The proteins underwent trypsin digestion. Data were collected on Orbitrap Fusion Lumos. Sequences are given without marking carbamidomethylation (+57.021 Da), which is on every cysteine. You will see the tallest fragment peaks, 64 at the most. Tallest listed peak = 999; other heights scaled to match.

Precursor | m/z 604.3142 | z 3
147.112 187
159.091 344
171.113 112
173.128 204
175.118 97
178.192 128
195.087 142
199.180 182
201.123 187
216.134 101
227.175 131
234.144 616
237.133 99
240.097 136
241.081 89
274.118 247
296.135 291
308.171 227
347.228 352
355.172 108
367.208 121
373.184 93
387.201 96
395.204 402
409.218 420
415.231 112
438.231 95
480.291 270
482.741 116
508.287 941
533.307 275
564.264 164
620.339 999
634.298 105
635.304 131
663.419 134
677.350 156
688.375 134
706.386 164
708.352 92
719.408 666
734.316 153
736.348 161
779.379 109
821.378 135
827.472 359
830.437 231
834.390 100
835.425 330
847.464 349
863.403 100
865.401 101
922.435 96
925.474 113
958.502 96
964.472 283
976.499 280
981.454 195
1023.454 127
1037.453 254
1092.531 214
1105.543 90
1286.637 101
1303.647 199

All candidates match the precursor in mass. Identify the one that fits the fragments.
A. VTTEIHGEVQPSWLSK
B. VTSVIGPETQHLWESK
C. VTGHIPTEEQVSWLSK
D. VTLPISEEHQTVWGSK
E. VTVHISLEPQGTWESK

C (VTGHIPTEEQVSWLSK). b and y ions matched in the spectrum: 6 for A, 3 for B, 18 for C, 4 for D and 3 for E.

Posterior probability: 99%
Assigned peaks: y1 +K at 147.112, y2 +S at 234.144, y3 +L at 347.228, y4 +W at 533.307, y5 +S at 620.339, y6 +V at 719.408, y7 +Q at 847.464, y8 +E at 976.499, y9 +E at 1105.543, y11 +PT at 1303.647, b2 +VT at 201.123, b4 +GH at 395.204, b5 +I at 508.287, b7 +PT at 706.386, b8 +E at 835.425, b9 +E at 964.472, b9²⁺ at 482.741, b10 +Q at 1092.531, y2-H2O at 216.134, y7-NH3 at 830.437, y7-H2O²⁺ at 415.231, y8-H2O at 958.502, b7-H2O at 688.375, a2 at 173.128, a4 at 367.208, a5 at 480.291, internal GH at 195.087, internal SW at 274.118, internal TGH at 296.135, internal GHI at 308.171, internal VSW at 373.184, internal SWL at 387.201, internal TGHI at 409.218, immonium W at 159.091